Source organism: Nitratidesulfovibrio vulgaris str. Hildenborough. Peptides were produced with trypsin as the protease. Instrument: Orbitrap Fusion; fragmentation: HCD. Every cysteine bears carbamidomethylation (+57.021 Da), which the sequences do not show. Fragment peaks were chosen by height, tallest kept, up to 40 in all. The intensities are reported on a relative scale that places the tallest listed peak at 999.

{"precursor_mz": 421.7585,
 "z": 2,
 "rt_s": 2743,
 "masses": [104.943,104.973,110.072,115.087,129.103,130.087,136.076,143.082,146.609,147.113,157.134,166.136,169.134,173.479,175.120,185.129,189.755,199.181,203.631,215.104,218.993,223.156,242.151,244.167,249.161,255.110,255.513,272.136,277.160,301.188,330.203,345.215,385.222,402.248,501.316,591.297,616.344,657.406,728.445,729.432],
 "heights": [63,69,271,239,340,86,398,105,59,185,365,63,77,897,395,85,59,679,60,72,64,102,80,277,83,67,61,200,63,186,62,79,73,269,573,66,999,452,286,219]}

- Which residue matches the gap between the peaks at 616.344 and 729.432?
  Delta = 113.088; match: leucine or isoleucine (L/I) (residue mass 113.084).

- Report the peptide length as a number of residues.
  The peptide is 7 residues long.

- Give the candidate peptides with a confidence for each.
  LIDVLNR (almost certain, 99%)

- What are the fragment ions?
  y1 (175.120) | y3 (402.248) | y4 (501.316) | y5 (616.344) | y6 (729.432) | y2-NH3 (272.136) | y3-NH3 (385.222) | a2 (199.181)